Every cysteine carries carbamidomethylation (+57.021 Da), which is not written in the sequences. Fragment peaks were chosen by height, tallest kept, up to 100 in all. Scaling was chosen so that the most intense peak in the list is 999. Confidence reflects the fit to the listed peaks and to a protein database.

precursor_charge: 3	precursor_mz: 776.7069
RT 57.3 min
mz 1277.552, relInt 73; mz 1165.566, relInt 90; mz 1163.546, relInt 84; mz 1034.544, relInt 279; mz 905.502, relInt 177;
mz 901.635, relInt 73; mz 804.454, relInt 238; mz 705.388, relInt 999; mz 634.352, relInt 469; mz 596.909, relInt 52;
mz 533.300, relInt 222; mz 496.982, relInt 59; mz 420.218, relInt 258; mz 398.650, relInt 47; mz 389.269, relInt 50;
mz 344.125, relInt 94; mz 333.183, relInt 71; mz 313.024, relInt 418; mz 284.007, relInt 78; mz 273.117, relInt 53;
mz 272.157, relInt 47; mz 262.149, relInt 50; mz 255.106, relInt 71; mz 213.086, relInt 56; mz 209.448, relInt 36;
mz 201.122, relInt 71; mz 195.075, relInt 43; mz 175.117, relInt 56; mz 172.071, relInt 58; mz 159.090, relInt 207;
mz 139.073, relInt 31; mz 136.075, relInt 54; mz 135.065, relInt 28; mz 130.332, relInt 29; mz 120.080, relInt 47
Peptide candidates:
- GNTFGGQIMAWMETVATISASR, 99%
Modified residues: none
Formula: C100H158N28O32S2
Precursor error: -2.1 ppm
Order taken from the database: G1-N2, F4-W11
Fragment annotation: {"imm(F)": 120.080, "imm(W)": 159.090, "b2": 172.071, "y1": 175.117, "int TV": 201.122, "b3-H2O": 255.106, "y2": 262.149, "int TVA": 272.157, "b3": 273.117, "y3": 333.183, "y4": 420.218, "y5": 533.300, "y6": 634.352, "y7": 705.388, "y8": 804.454, "y9": 905.502, "y10": 1034.544, "y11": 1165.566, "b12-NH3": 1277.552}

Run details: Source organism: Homo sapiens. Fragmentation = HCD.